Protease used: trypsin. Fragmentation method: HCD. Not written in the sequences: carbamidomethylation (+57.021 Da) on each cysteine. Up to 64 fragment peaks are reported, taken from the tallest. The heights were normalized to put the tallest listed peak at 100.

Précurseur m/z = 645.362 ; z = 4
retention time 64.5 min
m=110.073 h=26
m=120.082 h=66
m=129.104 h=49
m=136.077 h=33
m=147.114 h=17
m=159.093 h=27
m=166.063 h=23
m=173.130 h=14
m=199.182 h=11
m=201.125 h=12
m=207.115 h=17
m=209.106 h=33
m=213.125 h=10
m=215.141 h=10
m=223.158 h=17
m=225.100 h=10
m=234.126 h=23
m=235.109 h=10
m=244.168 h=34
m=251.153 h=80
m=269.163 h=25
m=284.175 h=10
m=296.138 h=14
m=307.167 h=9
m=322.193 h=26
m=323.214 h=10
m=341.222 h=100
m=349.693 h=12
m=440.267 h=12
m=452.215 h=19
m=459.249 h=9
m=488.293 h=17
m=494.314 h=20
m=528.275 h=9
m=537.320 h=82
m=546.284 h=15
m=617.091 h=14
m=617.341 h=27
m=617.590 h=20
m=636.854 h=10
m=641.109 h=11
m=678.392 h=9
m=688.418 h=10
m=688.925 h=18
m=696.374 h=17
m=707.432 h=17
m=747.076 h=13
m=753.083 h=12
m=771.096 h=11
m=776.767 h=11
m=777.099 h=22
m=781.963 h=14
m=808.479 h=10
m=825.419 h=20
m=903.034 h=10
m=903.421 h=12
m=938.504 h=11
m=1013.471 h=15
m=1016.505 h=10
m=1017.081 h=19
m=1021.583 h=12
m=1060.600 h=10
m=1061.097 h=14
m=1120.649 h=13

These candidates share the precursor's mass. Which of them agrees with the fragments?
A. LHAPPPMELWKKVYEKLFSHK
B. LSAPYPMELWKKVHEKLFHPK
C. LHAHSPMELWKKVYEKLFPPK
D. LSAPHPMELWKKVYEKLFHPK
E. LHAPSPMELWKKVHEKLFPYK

Selected: C, LHAHSPMELWKKVYEKLFPPK.

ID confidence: firm
Matched peaks: 147.11 = y1 +K | 244.17 = y2 +P | 341.22 = y3 +P | 488.29 = y4 +F | 1021.58 = y8 | 1120.65 = y9 +V | 688.93 = y11 2+ +KK | 781.96 = y12 2+ +W | 903.03 = y14 2+ +EL | 1017.08 = y16 2+ +PM | 678.39 = y16 3+ | 1060.60 = y17 2+ +S | 753.08 = y18 3+ +H | 776.77 = y19 3+ +A | 617.09 = y20 4+ +H | 251.15 = b2 +LH | 322.19 = b3 +A | 459.25 = b4 +H | 546.28 = b5 +S | 903.42 = b8 +PME | 452.22 = b8 2+ | 1016.51 = b9 +L | 129.10 = y1-H2O | 528.28 = b5-H2O | 223.16 = a2 | 641.11 = precursor-NH3 4+ | 209.11 = internal-HA | 225.10 = internal-HS | 296.14 = internal-AHS | 110.07 = imm H | 120.08 = imm F | 136.08 = imm Y | 159.09 = imm W | 617.34 = y20 4+ 13C | 617.59 = y20 4+ 13C2 | 777.10 = y19 3+ 13C | 1061.10 = y17 2+ 13C